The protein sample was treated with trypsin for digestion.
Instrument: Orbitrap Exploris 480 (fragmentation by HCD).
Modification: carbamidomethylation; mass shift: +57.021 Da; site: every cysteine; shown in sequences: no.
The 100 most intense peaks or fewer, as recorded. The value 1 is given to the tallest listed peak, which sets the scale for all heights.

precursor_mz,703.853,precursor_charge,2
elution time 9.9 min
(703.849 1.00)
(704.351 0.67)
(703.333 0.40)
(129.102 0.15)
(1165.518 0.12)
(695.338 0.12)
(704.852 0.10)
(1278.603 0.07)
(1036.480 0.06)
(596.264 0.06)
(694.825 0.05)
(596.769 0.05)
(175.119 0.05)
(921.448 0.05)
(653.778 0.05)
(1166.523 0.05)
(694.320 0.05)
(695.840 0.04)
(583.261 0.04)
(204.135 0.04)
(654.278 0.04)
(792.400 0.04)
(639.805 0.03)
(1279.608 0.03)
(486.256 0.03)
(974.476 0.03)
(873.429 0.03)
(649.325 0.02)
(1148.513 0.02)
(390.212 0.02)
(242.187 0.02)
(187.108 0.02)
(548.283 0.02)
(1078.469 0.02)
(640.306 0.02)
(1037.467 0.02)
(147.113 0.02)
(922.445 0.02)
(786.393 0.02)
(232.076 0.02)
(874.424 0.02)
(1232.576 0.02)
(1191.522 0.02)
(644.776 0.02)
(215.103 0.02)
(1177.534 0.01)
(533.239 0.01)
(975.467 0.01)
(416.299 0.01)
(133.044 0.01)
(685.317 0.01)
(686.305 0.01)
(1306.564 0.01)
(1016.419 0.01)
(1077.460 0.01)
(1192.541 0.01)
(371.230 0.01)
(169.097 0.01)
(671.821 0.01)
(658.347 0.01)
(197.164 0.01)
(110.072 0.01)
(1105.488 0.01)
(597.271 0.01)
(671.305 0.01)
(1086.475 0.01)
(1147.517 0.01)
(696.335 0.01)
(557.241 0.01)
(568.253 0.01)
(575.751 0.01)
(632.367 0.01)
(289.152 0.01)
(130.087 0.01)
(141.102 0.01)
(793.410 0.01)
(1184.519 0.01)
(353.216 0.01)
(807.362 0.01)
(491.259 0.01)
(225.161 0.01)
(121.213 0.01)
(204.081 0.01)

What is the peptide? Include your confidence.
KLEDECSELKR (high)

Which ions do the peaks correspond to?
m/z 175.119: y1
m/z 416.299: y3
m/z 792.400: y6
m/z 921.448: y7
m/z 1036.480: y8
m/z 1165.518: y9
m/z 583.261: y9++
m/z 1278.603: y10
m/z 639.805: y10++
m/z 242.187: b2
m/z 371.230: b3
m/z 486.256: b4
m/z 1232.576: b10
m/z 1147.517: y9-H2O
m/z 225.161: b2-NH3
m/z 353.216: b3-H2O
m/z 1086.475: b9-H2O
m/z 695.338: prec-NH3++
m/z 703.849: prec++
m/z 133.044: C(cam) immonium
m/z 640.306: y10++ M+1
m/z 695.840: prec-NH3++ M+1
m/z 704.351: prec++ M+1
m/z 704.852: prec++ M+2
m/z 793.410: y6 M+1
m/z 922.445: y7 M+1
m/z 1166.523: y9 M+1
m/z 1279.608: y10 M+1

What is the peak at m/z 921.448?
Ion: y7. m/z: 921.448. Corresponds to the last 7 residues (ECSELKR), charge 1+.